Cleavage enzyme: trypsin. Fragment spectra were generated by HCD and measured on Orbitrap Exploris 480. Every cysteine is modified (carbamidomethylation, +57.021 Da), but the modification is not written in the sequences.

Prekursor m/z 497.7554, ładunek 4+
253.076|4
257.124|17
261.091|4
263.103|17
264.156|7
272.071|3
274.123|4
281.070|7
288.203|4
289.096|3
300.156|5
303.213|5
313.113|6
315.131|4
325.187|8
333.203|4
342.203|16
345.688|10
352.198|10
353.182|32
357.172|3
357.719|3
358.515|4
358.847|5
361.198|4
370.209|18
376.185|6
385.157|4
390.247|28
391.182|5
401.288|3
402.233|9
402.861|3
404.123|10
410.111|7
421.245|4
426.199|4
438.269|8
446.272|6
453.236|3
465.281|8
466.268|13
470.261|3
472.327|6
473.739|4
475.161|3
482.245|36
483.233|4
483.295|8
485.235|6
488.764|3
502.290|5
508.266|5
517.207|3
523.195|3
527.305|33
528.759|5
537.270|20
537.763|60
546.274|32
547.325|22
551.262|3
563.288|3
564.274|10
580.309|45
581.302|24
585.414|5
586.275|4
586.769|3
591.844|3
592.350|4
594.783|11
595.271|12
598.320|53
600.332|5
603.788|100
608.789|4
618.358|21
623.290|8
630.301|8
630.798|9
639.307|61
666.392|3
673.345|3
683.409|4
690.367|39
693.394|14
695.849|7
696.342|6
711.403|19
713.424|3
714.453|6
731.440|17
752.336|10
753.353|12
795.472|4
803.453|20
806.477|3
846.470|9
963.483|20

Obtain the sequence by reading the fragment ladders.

The precursor sits at m/z 497.7554 with charge 4+, so the neutral mass is 1986.992 Da.

y ladder as read from the C-terminus, with water plus a proton (19.018) as the base:
y2 303.213: +284.195 = tentatively K + R, order unknown
y3 390.247: +87.034 = S
y4 527.305: +137.058 = H
y5 690.367: +163.062 = Y
y6 803.453: +113.086 = L/I
y7 963.483: +160.030 = C(+57.02)
Remaining mass between the last y ion and MH+: 1024.52 = a gap, not read here

b series, read from the N-terminus, starting from a proton (1.007):
b2 257.124: +256.117 = a mass that would fit Q + Q
b3 370.209: +113.085 = L/I
b4 483.295: +113.086 = L/I
b5 598.320: +115.025 = D
b6 711.403: +113.083 = L/I

From b 711.403, y 963.483 and the neutral mass: 314.12 = tentatively Q + W, order unknown

These singly charged ions give only part of the sequence: [256.117]LLDL[314.12]CLYHS[284.195]. I and L are not distinguished.

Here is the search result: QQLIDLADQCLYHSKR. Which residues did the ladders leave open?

The gap of 256.117 is QQ, calculated 256.117.
The gap of 314.12 is ADQ, calculated 314.123.
The gap of 284.195 is KR, calculated 284.196.
The whole peptide comes to 1986.995 Da, against 1986.992 measured.

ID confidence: very strong
Annotated peaks: 257.124 -> b2+, 264.156 -> y4++, 274.123 -> internal-CL, 289.096 -> internal-QC, 300.156 -> internal-DLA, 303.213 -> y2+, 315.131 -> internal-ADQ, 342.203 -> internal-LID, 345.688 -> y5++, 352.198 -> b3-H2O+, 353.182 -> b3-NH3+, 370.209 -> b3+, 390.247 -> y3+, 402.233 -> y6++, 402.861 -> y9+++, 404.123 -> internal-DQC, 465.281 -> b4-H2O+, 466.268 -> b4-NH3+, 470.261 -> internal-QLID, 475.161 -> internal-ADQC, 482.245 -> y7++, 483.295 -> b4+, 517.207 -> internal-DQCL, 527.305 -> y4+, 537.270 -> y8-H2O++, 537.763 -> y8-NH3++, 546.274 -> y8++, 580.309 -> b5-H2O+, 594.783 -> y9-H2O++, 595.271 -> y9-NH3++, 598.320 -> b5+, 603.788 -> y9++, 630.301 -> y10-H2O++, 630.798 -> y10-NH3++, 639.307 -> y10++, 673.345 -> y5-NH3+, 683.409 -> a6+, 690.367 -> y5+, 693.394 -> b6-H2O+, 695.849 -> y11++, 711.403 -> b6+, 803.453 -> y6+, 963.483 -> y7+
Further peaks fit a co-eluting peptide: FDLATTLGR, charge 2, m/z 497.27; its peaks: 263.103 -> b2+, 376.185 -> b3+, 446.272 -> y4+, 618.358 -> y6+, 731.440 -> y7+, 846.470 -> y8+